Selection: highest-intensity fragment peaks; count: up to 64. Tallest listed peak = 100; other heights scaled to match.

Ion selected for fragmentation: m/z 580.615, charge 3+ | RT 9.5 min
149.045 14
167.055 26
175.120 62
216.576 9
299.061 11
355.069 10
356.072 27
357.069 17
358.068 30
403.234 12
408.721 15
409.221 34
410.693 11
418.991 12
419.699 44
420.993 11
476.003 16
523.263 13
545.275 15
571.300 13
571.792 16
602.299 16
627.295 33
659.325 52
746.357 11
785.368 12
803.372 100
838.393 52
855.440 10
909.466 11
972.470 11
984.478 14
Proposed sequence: GGGRGGAGGPGGVGSGGGAGANR
How sure: 90%
PTMs: none
Elemental formula: C66H110N30O26
Explained intensity: 55%
Protein match: Transcriptional accessory protein (FRAAL0492, Q0RTD4)
Protein positions: 822-844
Organism: Frankia alni
Residues the ladder does not order: G1-G9, P10-G12, G18-N22
Identified fragments: 175.120 -> y1; 410.693 -> b12-H2O^2; 419.699 -> b12^2; 545.275 -> y6; 602.299 -> y7; 627.295 -> b9; 659.325 -> y8; 746.357 -> y9; 785.368 -> y10-H2O; 803.372 -> y10; 838.393 -> b12

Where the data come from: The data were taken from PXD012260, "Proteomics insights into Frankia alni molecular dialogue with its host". The sample was obtained from Frankia alni ACN14a. Proteins were proteolysed with trypsin. Spectrometer: Q Exactive.